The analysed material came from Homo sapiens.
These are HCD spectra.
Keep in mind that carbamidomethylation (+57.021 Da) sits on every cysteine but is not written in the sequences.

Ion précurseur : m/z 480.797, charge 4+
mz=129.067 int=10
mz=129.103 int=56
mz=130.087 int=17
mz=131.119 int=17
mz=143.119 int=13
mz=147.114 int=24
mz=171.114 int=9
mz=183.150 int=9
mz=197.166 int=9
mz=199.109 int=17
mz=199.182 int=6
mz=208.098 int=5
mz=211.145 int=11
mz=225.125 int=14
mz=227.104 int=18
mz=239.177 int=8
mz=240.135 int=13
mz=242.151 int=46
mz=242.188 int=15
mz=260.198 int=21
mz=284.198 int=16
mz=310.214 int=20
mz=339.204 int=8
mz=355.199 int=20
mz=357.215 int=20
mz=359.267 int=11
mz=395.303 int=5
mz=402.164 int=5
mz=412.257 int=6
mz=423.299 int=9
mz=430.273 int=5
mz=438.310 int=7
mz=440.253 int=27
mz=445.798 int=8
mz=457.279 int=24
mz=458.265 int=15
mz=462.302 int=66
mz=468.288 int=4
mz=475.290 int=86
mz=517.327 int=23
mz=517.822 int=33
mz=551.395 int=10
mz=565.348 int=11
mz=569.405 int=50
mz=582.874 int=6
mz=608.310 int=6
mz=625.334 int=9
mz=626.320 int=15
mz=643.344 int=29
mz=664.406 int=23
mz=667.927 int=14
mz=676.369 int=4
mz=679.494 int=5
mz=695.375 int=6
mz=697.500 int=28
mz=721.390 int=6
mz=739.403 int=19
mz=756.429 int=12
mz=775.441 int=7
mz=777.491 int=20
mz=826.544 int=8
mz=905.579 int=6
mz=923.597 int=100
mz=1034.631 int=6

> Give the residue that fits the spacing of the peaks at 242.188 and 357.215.
They sit 115.027 apart, and that matches aspartate (D) (residue mass 115.027).

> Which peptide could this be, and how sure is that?
KLDTQGLLQPEKPIVLK
Reliability: firm

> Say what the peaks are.
147.11 is y1; 260.20 is y2; 359.27 is y3; 569.41 is y5; 697.50 is y6; 826.54 is y7; 923.60 is y8; 462.30 is y8(2+); 582.87 is y10(2+); 667.93 is y12(2+); 242.19 is b2; 357.22 is b3; 458.27 is b4; 643.34 is b6; 756.43 is b7; 129.10 is y1-H2O; 130.09 is y1-NH3; 905.58 is y8-H2O; 1034.63 is y9-NH3; 517.33 is y9-H2O(2+); 517.82 is y9-NH3(2+); 339.20 is b3-H2O; 440.25 is b4-H2O; 625.33 is b6-H2O; 626.32 is b6-NH3; 739.40 is b7-NH3; 143.12 is GL-CO internal; 171.11 is GL internal; 183.15 is PI-CO internal; 199.11 is PE-CO internal; 211.15 is PI internal; 227.10 is PE internal; 242.15 is LQ internal; 284.20 is GLL internal; 310.21 is PIV internal; 355.20 is PEK internal; 402.16 is DTQG internal; 412.26 is QGLL internal; 423.30 is PIVL internal; 438.31 is KPIV internal; 664.41 is PEKPIV internal

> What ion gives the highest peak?
Peak m/z 923.597 -> y8: the last 8 residues (PEKPIVLK), charge 1+.

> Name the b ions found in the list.
b2, b3, b4, b6 and b7.

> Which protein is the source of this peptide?
Cytochrome P450 3A5 (CYP3A5, P20815), residues 475 to 491.